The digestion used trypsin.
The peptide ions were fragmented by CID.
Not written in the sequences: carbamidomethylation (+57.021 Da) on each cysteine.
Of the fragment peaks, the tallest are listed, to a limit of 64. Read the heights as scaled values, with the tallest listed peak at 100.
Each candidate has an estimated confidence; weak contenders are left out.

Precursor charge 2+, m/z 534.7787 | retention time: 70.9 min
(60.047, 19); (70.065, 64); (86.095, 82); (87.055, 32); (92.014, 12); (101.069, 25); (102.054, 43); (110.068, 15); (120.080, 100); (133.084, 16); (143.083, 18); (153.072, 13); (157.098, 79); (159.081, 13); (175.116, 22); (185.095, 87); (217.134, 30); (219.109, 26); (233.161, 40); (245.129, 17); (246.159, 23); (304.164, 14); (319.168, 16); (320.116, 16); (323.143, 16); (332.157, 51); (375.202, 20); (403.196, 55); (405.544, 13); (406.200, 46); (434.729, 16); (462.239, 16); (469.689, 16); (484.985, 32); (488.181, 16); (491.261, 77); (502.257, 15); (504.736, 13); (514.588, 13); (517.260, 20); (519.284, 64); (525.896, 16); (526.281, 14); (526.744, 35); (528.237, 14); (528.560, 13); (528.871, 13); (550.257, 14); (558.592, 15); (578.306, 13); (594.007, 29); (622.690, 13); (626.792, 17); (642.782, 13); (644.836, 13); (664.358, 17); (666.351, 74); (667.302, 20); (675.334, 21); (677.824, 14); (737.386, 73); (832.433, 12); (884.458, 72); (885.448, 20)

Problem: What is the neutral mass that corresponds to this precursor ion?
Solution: 1067.543 Da [(m/z − 1.00728) × 2].

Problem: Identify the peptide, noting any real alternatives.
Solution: SPFAFLSGSR
ID confidence: 99%

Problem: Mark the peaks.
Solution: imm. F 120.080, b2 185.095, imm. L/I 86.095, a2 157.098, y9(2+) 491.261, y6 666.351, y7 737.386, y8 884.458, imm. P 70.065, y5 519.284, b4 403.196, b3 332.157, y4 406.200, internal FA 219.109, y1 175.116, a4 375.202, y3 319.168, y5-NH3 502.257, b5 550.257, a3 304.164

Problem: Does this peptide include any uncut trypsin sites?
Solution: No site was missed.

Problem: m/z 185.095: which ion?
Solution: Ion b2 is the peak at m/z 185.095: the first 2 residues (SP), charge 1+.

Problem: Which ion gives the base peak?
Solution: The peak at m/z 120.080 is the ion imm. F, which here means the immonium ion of phenylalanine.